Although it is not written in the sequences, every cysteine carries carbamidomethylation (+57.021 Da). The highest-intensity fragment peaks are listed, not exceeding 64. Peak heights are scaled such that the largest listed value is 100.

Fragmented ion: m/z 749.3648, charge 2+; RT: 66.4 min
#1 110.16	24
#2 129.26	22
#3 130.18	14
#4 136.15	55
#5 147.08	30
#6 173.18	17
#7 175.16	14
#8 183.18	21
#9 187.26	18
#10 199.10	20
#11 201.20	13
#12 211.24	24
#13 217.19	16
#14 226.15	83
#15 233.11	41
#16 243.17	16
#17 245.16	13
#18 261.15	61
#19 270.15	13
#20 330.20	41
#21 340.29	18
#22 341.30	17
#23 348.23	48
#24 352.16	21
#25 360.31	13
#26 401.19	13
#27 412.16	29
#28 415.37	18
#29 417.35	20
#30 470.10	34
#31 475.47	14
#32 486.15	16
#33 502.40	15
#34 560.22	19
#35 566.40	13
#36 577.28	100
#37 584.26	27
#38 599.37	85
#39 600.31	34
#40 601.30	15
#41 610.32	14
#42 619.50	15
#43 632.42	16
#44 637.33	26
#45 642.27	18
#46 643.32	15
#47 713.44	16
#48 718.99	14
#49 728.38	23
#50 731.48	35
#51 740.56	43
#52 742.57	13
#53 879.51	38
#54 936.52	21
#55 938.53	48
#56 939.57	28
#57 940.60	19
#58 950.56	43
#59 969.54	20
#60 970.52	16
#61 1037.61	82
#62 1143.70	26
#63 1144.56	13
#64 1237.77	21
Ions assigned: y(1) at 147.08, y(4) at 360.31, y(6) at 637.33, y(8) at 879.51, y(9) at 950.56, y(10) at 1037.61, y(12) at 1237.77, b(2) at 261.15, b(3) at 348.23, y(2)-NH3 at 201.20, b(2)-H2O at 243.17, b(3)-H2O at 330.20, a(2) at 233.11, precursor-H2O++ at 740.56, imm Y at 136.15
Sequence: MESLSAEINYAAAK (firm, 99%)
Calculated monoisotopic mass: 1496.7181 Da; Precursor mass error: -2.0 ppm; Bonds covered: 8 of 13; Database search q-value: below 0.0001; Observed mass: 1496.715 Da; Residues whose order the peaks leave open: M1-E2, E7-I8, N9-Y10

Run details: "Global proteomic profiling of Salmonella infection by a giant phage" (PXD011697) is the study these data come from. Experimental condition: organism: Salmonella enterica serovar Typhimurium; material: cells; medium: M9CA medium with glucose. enzyme=trypsin. MS used: Orbitrap Fusion Lumos. Expect fragment mass errors of up to 0.5 m/z.